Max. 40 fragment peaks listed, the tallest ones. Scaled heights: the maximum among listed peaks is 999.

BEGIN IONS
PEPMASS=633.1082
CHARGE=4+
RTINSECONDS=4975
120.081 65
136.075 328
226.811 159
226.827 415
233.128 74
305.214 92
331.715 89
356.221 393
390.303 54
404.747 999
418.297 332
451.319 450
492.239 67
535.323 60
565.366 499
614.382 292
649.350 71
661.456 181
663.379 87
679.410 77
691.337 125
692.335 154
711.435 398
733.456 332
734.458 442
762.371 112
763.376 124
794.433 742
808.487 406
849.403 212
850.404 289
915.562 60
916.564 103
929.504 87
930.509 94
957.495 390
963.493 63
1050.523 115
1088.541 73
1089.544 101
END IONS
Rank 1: [TMTpro]-VMQVNQFAQLNQYPLK[TMTpro]
Assignment confidence: high, 90%
PTMs: a TMTpro tag on the N-terminus and a TMTpro tag on K16; Explained intensity: 14%; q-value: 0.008; Source protein: ATP-dependent Clp protease adapter protein ClpS (clpS, Q6MNG7); Position in protein: 92-107; Species: Bdellovibrio bacteriovorus; Measured neutral mass: 2528.404 Da
Annotated peaks:
* 120.081 = F immonium
* 136.075 = Y immonium
* 305.214 = whole tag
* 451.319 = y1
* 535.323 = b2
* 661.456 = y3
* 663.379 = b3
Probable co-eluting peptide: [TMTpro]-IFPAISLSAAQETSR, charge 3, m/z 632.36; its peaks: y4 492.239, b2 565.366, y6 691.337, b4 733.456, y7 762.371, y8 849.403

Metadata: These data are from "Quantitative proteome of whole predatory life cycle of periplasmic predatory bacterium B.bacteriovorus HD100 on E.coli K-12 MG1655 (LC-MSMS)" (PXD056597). Organism: Bdellovibrio bacteriovorus HD100. Recorded for this sample: strain: HD100 and K-12 MG1655; material: cell pellet; genotype: wild type; medium: Ca/HEPES buffer. Proteolysis was carried out with trypsin. Source instrument: Orbitrap Fusion Lumos.